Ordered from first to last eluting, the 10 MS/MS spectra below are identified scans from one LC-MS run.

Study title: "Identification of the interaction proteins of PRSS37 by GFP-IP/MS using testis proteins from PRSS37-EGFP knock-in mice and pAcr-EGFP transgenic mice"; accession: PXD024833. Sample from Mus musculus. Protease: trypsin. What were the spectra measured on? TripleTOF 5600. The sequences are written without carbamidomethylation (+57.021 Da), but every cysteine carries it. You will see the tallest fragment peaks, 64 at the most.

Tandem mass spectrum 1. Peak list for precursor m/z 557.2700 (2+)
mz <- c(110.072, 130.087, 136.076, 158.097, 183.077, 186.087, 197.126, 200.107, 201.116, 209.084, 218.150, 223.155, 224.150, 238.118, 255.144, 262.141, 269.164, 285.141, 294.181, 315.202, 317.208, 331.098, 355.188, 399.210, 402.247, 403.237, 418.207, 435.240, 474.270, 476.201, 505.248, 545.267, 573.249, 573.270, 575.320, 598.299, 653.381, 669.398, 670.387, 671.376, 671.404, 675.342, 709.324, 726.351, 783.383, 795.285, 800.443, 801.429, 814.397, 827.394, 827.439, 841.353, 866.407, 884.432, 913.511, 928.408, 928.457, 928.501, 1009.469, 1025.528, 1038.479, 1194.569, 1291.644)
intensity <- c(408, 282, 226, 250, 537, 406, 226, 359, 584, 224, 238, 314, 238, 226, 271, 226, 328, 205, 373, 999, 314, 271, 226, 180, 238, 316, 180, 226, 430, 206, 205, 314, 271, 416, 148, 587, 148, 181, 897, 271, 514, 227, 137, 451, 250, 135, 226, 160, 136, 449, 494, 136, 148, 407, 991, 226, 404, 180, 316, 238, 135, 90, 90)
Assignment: NATTQYYPR
Probability: 0.99
Calculated monoisotopic mass: 1112.5251 Da
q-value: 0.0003
What each peak is: imm(Y) 136.076; b(2) 186.087; y(2)-NH3 255.144; y(3)-NH3 418.207; y(3) 435.240; y(4) 598.299; y(5)-NH3 709.324; y(5) 726.351; y(6) 827.394; y(7) 928.457

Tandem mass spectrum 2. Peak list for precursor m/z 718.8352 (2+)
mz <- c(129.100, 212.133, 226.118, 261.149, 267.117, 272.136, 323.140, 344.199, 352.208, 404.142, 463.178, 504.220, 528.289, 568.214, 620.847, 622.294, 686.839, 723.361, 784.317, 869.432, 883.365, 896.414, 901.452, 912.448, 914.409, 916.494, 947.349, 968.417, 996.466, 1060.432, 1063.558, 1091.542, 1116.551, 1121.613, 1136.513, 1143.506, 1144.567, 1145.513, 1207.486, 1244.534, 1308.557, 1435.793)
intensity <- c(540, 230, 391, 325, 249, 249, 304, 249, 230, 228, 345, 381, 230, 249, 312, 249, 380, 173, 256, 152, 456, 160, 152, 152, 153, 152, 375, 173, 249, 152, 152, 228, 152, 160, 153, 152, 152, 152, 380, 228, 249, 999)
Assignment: KTFLYSEM[+15.9949]CNK
Probability: 0.90
Calculated monoisotopic mass: 1435.6476 Da
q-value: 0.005
What each peak is: y(1)-H2O 129.100; y(4)-CH4SO 504.220; y(4) 568.214; b(6)-NH3 723.361; b(7) 869.432; y(7) 947.349; y(8) 1060.432; y(9)-CH4SO 1143.506; y(10) 1308.557

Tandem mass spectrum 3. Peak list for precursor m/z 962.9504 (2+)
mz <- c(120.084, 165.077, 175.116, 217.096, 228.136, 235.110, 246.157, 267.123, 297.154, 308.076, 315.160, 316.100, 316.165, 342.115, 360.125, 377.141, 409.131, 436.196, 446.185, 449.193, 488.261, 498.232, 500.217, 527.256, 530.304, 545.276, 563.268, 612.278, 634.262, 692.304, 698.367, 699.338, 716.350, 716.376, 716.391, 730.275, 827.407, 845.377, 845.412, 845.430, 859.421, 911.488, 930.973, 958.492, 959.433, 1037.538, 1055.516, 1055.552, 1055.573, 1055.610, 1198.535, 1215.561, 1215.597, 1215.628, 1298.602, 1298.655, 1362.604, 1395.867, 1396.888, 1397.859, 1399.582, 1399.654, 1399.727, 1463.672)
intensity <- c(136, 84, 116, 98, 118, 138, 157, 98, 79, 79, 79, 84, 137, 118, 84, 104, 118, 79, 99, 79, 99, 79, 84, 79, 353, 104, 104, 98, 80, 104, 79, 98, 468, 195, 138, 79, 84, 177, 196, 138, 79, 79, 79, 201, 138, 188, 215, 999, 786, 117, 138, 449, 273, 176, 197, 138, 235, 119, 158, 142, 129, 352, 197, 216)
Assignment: FSVQTM[+15.9949]CPIEGEGNIAR
Probability: 0.99
Calculated monoisotopic mass: 1923.8819 Da
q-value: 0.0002
What each peak is: y(1) 175.116; b(2)-H2O 217.096; b(2) 235.110; y(2) 246.157; b(3)-H2O 316.165; internal CPIE 500.217; y(5) 530.304; b(5)-H2O 545.276; b(6)-H2O 692.304; y(7)-H2O 698.367; y(7)-NH3 699.338; y(7) 716.376; y(8)-H2O 827.407; y(8) 845.412; y(9) 958.492; y(10)-H2O 1037.538; y(10) 1055.552; y(11)-NH3 1198.535; y(11) 1215.561; y(12) 1362.604; y(13) 1463.672

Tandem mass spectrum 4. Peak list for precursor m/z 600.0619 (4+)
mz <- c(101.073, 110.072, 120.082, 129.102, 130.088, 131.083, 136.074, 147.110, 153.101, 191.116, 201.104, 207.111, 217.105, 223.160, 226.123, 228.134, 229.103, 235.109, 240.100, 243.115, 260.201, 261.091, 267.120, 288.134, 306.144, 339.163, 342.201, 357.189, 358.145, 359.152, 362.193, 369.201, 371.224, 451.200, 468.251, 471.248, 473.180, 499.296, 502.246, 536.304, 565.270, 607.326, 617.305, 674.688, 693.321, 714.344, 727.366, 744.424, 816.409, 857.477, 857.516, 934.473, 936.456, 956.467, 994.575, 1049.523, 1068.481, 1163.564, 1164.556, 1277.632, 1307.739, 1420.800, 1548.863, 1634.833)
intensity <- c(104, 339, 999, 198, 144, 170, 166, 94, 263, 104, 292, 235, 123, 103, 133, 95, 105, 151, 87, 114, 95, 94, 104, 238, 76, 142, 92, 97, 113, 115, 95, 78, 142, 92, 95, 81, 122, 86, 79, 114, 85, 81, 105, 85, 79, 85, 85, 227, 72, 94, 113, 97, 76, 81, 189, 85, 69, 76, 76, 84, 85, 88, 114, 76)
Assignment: ASFAPMEDKLNQAHLEVQQLK
Probability: 0.90
Calculated monoisotopic mass: 2396.2158 Da
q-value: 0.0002
What each peak is: imm(Q) 101.073; imm(H) 110.072; imm(F) 120.082; y(1)-H2O 129.102; y(1)-NH3 130.088; a(2) 131.083; y(2) 260.201; b(3)-H2O 288.134; b(3) 306.144; internal PME 358.145; y(3)-NH3 371.224; y(4)-NH3 499.296; b(13)-H2O(2+) 693.321; y(6) 744.424; y(7) 857.516; y(8) 994.575; y(11) 1307.739; y(12) 1420.800; y(13) 1548.863

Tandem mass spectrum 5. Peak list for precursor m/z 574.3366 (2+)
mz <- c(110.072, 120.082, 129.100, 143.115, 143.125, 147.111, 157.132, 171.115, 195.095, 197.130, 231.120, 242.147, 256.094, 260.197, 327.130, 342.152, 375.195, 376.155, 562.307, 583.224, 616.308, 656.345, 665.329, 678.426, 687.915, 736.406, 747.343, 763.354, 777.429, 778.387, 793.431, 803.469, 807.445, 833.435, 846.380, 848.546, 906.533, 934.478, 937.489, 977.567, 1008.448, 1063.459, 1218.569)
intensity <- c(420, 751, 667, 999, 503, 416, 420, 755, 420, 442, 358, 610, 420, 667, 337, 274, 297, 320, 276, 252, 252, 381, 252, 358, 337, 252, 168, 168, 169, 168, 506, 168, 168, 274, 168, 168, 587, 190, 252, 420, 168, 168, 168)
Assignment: AVALDGTLFLK
Probability: 0.99
Calculated monoisotopic mass: 1146.6649 Da
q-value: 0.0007
What each peak is: imm(F) 120.082; a(2) 143.115; y(1) 147.111; b(2) 171.115; b(3) 242.147; y(2) 260.197; y(6) 678.426; y(7) 793.431; y(8) 906.533; y(9) 977.567

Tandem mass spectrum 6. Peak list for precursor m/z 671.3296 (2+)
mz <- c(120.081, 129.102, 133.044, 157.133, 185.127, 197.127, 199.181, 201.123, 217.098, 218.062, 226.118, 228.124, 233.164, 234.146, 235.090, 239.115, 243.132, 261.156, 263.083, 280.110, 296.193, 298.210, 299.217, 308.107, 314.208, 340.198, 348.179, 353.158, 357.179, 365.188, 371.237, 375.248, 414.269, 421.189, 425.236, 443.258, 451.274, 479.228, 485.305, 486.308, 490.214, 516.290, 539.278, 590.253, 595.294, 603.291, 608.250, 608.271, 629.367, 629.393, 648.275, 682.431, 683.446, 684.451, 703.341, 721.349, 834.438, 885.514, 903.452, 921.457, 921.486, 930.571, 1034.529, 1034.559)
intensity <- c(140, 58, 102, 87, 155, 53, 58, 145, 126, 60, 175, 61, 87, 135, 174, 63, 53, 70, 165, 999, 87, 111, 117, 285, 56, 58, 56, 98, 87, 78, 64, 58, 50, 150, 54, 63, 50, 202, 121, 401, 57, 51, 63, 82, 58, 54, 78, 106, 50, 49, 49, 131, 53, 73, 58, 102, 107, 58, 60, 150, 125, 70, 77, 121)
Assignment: CFLSLLENMSK
Probability: 0.99
Calculated monoisotopic mass: 1340.6468 Da
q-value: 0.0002
What each peak is: imm(F) 120.081; y(1)-H2O 129.102; a(1) 133.044; internal LS 201.123; y(2) 234.146; internal LE 243.132; a(2) 280.110; b(2) 308.107; internal LSL 314.208; internal LEN 357.179; y(3) 365.188; b(3) 421.189; y(4) 479.228; b(4)-H2O 490.214; y(5)-H2O 590.253; b(5)-H2O 603.291; y(5) 608.271; y(6)-H2O 703.341; y(6) 721.349; y(7) 834.438; y(8)-H2O 903.452; y(8) 921.457; y(9) 1034.559

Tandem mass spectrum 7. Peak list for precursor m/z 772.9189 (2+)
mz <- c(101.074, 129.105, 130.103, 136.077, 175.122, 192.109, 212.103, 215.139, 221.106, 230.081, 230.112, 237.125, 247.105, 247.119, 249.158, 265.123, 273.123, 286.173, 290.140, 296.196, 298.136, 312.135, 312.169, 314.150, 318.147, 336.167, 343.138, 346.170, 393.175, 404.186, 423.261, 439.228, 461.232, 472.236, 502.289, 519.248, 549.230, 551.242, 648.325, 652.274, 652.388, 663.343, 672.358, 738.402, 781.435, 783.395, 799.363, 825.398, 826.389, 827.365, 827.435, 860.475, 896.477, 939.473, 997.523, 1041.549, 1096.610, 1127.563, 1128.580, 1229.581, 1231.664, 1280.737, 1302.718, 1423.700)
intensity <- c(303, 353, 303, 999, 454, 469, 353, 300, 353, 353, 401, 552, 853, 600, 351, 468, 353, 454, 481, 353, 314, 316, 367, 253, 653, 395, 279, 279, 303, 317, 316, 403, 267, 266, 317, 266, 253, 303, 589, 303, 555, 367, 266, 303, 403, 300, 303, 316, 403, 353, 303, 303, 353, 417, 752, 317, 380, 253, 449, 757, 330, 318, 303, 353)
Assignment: YTALVTLMTQYIK
Probability: 0.99
Calculated monoisotopic mass: 1543.8320 Da
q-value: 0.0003
What each peak is: imm(Y) 136.077; a(2) 237.125; b(2)-H2O 247.105; b(2) 265.123; b(3)-H2O 318.147; internal TQY 393.175; y(3) 423.261; y(6) 783.395; y(7) 896.477; y(8) 997.523; y(9) 1096.610; y(11) 1280.737

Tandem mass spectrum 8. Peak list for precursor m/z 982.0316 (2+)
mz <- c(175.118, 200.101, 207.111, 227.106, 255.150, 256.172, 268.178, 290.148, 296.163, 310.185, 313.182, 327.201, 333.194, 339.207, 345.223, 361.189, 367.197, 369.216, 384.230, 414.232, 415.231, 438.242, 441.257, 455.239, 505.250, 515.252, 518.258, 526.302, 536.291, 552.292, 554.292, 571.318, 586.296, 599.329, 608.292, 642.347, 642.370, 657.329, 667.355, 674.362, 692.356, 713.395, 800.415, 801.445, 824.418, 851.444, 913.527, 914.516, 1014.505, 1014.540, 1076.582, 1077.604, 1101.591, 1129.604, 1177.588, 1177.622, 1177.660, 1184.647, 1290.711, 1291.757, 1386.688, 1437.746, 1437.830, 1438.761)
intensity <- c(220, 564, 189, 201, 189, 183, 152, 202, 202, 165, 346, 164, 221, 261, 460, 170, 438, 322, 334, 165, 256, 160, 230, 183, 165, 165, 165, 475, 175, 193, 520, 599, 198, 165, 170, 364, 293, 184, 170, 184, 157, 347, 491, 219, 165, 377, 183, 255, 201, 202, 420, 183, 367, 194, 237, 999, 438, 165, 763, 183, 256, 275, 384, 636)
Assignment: AQLAAAFITYLSAAPEGLR
Probability: 0.99
Calculated monoisotopic mass: 1962.0575 Da
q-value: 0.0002
What each peak is: y(1) 175.118; b(2) 200.101; internal AAF 290.148; b(3)-NH3 296.163; b(3) 313.182; internal LAAA 327.201; y(3) 345.223; internal AAAF 361.189; b(4)-NH3 367.197; b(4) 384.230; b(5)-NH3 438.242; b(6) 526.302; y(5)-NH3 554.292; y(5) 571.318; y(6) 642.347; y(7) 713.395; y(8) 800.415; y(9) 913.527; y(10) 1076.582; y(11) 1177.622; y(12) 1290.711; y(13) 1437.746

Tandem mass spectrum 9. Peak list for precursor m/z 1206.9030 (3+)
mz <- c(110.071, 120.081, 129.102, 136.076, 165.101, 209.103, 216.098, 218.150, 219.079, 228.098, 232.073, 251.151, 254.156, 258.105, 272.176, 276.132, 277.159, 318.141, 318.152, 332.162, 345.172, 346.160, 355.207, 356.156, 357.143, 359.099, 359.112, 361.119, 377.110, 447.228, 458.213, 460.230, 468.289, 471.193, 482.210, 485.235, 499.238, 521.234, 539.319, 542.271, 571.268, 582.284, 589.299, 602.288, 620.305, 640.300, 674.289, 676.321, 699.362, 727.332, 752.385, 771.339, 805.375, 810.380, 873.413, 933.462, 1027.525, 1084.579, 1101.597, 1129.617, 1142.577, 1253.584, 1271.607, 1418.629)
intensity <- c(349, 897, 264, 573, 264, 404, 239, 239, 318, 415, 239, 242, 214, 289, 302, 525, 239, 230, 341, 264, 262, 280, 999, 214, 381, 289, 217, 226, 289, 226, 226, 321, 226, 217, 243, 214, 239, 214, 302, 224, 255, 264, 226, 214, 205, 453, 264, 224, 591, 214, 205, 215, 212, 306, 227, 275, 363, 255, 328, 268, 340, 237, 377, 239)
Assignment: FQSSAVM[+15.9949]ALQEACESYLVGLFEDTNLCAIHAK
Probability: 0.90
Calculated monoisotopic mass: 3617.6840 Da
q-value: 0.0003
What each peak is: imm(H) 110.071; imm(F) 120.081; y(1)-H2O 129.102; imm(Y) 136.076; y(2) 218.150; b(2) 276.132; internal M[+15.9949]AL 332.162; y(3) 355.207; internal CES-H2O 359.099; internal EAC 361.119; internal CES 377.110; y(4) 468.289; b(5) 521.234; b(6)-H2O 602.288; b(6) 620.305; y(6) 699.362; b(9)-H2O 933.462; y(9) 1027.525; y(10) 1142.577; y(11)-H2O 1253.584; y(11) 1271.607

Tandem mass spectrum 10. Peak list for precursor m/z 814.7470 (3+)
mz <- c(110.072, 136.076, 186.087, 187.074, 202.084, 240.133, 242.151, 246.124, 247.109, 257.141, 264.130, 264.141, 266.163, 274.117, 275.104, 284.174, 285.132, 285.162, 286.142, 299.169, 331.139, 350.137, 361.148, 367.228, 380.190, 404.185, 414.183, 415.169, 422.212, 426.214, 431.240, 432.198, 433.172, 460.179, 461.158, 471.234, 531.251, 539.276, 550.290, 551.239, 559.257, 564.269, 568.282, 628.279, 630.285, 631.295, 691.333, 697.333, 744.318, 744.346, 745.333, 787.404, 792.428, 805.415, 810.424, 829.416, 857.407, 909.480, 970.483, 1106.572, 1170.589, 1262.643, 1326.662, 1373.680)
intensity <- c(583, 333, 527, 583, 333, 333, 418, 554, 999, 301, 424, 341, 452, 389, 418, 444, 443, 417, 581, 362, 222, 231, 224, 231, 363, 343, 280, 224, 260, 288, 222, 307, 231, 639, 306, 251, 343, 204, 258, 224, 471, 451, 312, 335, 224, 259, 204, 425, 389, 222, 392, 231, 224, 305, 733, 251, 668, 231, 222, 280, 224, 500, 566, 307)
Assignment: QYGEVANLLQGVM[+15.9949]NVLEHFHK
Probability: 0.90
Calculated monoisotopic mass: 2441.2162 Da
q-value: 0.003
What each peak is: imm(H) 110.072; imm(Y) 136.076; a(2) 264.130; y(2)-H2O 266.163; b(2)-H2O 274.117; b(2)-NH3 275.104; y(2) 284.174; internal GEV 286.142; internal ANL 299.169; b(3)-H2O 331.139; internal YGE 350.137; internal LEH 380.190; y(3) 431.240; b(4)-H2O 460.179; b(4)-NH3 461.158; y(4)-H2O 550.290; internal EHFH 551.239; b(5)-H2O 559.257; b(6)-H2O 630.285; y(5) 697.333; b(7)-H2O 744.318; y(6)-H2O 792.428; y(6) 810.424; b(8)-H2O 857.407; y(7) 909.480; b(9)-H2O 970.483; y(9)-CH4SO 1106.572; y(9) 1170.589; y(11) 1326.662